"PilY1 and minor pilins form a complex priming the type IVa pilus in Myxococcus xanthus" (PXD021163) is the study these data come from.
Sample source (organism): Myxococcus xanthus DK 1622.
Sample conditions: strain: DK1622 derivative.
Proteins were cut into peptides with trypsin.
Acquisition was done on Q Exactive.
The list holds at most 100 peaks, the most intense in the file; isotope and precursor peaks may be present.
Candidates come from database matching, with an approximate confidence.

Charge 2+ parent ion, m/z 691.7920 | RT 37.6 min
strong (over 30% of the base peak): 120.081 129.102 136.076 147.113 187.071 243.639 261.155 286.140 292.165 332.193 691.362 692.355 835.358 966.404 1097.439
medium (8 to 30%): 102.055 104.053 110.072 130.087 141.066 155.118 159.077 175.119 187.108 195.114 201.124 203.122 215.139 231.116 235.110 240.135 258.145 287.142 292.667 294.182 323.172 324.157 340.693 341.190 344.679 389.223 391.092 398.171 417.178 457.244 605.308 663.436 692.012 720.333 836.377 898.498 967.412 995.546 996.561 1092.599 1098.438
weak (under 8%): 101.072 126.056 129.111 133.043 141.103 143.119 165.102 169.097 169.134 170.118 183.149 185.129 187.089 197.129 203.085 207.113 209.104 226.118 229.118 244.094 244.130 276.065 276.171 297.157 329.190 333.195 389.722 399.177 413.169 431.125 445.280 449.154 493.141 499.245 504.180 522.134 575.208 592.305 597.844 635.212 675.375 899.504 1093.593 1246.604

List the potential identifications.
ADVMMDDC(cam)IANK, 0.99

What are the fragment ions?
147.113 = y1, 261.155 = y2, 332.193 = y3, 445.280 = y4, 605.308 = y5, 720.333 = y6, 835.358 = y7, 966.404 = y8, 1097.439 = y9, 187.071 = b2, 286.140 = b3, 417.178 = b4, 129.102 = y1-H2O, 130.087 = y1-NH3, 244.130 = y2-NH3, 159.077 = a2, 258.145 = a3, 391.092 = internal DDC(cam), 493.141 = internal MMDD, 504.180 = internal DDC(cam)I, 522.134 = internal MDDC(cam), 104.053 = Imm-M, 133.043 = Imm-C(cam), 287.142 = b3 M+1, 333.195 = y3 M+1, 967.412 = y8 M+1, 1098.438 = y9 M+1

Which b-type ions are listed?
b2, b3 and b4.

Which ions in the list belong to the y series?
y1, y2, y3, y4, y5, y6, y7, y8 and y9.

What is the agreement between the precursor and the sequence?
Taking 691.7911 as the calculated m/z, the error equals +1.3 ppm.